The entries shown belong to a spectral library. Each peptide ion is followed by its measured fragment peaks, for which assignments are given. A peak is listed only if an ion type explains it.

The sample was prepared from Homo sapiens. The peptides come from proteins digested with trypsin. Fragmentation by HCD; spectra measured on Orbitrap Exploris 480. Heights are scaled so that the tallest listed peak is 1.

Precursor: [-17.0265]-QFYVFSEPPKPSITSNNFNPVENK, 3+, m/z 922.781
120.080,0.06 imm(F);129.102,0.06 y1-H2O;136.075,0.38 imm(Y)
147.112,0.03 y1;226.153,0.07 PK internal;235.108,0.03 FS internal
261.154,0.13 y2;323.206,0.24 PPK internal;326.169,0.04 PVE internal
372.186,0.05 y3-H2O;390.199,0.09 y3;394.173,0.09 a3
422.169,0.52 b3;440.212,0.03 NPVE internal;493.241,0.34 a4
521.237,0.70 b4;569.292,0.03 y5-NH3;586.316,0.35 y5
620.370,0.07 PPKPSI internal;668.305,0.19 b5;683.334,0.02 y6-NH3
700.360,0.16 y6;737.323,0.05 b6-H2O;755.334,0.03 b6
847.424,0.09 y7;866.376,0.02 b7-H2O;893.456,0.04 y16²⁺
932.977,0.05 y17-H2O²⁺;933.469,0.19 y17-NH3²⁺;941.982,1.00 y17²⁺
961.464,0.07 y8;997.509,0.06 y18-H2O²⁺;997.998,0.10 y18-NH3²⁺
1006.506,0.04 y18²⁺;1007.011,0.06 y18²⁺ iso1;1041.493,0.06 y19-NH3²⁺
1050.026,0.19 y19²⁺;1075.510,0.05 y9;1114.545,0.04 y20-H2O²⁺
1115.051,0.08 y20-NH3²⁺;1123.557,0.27 y20²⁺;1162.550,0.07 y10
1164.572,0.02 y21-NH3²⁺;1173.085,0.03 y21²⁺;1263.594,0.07 y11
1560.756,0.12 y14
Certainty: 99%